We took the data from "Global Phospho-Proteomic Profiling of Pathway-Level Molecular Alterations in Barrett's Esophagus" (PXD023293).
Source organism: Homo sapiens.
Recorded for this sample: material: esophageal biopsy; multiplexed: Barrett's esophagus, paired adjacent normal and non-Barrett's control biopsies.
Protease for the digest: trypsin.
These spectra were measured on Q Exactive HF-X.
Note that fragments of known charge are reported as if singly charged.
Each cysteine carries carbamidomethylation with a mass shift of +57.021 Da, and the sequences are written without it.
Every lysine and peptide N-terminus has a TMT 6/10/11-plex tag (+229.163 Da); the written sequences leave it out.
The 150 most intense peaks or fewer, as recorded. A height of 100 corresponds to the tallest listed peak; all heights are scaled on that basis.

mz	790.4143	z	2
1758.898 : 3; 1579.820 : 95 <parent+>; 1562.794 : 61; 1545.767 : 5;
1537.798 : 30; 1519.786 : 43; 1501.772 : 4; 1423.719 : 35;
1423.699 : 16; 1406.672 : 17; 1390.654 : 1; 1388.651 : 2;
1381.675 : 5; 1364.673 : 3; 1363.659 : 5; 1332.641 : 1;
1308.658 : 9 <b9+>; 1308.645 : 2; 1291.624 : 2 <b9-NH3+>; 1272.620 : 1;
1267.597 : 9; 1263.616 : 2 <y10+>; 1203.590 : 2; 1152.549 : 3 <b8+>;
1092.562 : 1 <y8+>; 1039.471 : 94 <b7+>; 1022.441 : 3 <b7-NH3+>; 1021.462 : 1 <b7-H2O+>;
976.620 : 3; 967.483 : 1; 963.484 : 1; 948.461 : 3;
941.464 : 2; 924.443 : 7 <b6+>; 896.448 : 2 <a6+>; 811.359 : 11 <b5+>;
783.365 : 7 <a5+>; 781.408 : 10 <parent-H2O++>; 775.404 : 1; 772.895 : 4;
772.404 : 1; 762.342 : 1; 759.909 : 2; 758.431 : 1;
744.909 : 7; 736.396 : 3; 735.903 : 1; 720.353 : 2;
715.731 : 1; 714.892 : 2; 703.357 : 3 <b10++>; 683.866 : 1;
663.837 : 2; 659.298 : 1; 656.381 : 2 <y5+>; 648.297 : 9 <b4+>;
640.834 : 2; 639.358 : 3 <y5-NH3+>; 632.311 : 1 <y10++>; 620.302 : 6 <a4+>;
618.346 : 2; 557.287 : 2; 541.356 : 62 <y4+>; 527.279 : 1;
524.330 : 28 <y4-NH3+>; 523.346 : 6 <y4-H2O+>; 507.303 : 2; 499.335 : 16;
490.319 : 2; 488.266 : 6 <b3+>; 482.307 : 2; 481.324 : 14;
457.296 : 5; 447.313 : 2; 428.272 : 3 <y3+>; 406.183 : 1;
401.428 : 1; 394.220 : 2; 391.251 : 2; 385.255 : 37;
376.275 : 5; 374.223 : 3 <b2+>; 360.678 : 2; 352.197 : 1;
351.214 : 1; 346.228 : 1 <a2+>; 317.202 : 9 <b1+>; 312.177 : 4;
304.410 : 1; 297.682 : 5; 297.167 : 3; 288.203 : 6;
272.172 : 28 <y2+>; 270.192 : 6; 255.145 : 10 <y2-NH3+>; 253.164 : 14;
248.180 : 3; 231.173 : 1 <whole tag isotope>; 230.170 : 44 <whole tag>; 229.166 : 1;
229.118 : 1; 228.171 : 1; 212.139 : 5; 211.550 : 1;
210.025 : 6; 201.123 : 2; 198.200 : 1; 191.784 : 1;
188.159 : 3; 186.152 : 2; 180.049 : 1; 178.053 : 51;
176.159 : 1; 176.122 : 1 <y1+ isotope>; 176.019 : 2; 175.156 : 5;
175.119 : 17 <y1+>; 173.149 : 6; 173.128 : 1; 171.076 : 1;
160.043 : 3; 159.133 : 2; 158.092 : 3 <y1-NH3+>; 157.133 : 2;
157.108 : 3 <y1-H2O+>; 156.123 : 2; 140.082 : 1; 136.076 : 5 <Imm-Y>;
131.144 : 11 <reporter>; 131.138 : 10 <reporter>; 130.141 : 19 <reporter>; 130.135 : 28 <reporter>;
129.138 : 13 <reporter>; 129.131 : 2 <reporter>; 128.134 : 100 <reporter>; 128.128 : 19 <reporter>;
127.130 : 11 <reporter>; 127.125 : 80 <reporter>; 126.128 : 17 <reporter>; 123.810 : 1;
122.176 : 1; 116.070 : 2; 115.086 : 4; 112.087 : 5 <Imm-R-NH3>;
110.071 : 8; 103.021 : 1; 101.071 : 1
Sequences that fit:
1. SGNCYLDIRPR (high)
Mass error: +0.1 ppm | Protein's organism: Homo sapiens | Precursor neutral mass: 1578.814 Da